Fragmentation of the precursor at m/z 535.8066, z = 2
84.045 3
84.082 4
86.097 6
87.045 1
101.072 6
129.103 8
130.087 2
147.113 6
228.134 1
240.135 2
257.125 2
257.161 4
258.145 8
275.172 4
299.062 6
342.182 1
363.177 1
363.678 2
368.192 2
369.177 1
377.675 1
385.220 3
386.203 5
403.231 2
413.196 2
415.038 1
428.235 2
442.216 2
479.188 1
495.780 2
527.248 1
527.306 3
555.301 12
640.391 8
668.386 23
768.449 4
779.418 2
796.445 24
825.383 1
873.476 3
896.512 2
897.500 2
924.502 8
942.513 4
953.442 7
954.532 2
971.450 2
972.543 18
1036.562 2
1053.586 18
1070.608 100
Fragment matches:
  147.113 y1+
  275.172 y2+
  403.231 y3+
  442.216 b4+
  555.301 b5+
  668.386 b6+
  796.445 b7+
  924.502 b8+
  129.103 y1-H2O+
  130.087 y1-NH3+
  257.161 y2-H2O+
  258.145 y2-NH3+
  385.220 y3-H2O+
  386.203 y3-NH3+
  779.418 b7-NH3+
  527.306 a5+
  640.391 a6+
  768.449 a7+
  896.512 a8+
  1070.608 prec+
  84.045 imm(Q-NH3)
  84.082 imm(K-NH3)
  86.097 imm(L/I)
  101.072 imm(Q)
Best candidate: GRNNLIQQK
Confidence: 99%
Not ruled out: none found
Theoretical neutral mass: 1069.5992 Da
Mass error: -0.6 ppm
Bonds covered: 5 of 8
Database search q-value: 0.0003
Residues the ladder does not order: G1-N4

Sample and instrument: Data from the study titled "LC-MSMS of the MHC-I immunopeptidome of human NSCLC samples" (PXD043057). The analysed material came from Homo sapiens. The experiment did not involve protease digestion of the sample. MS used: orbitrap.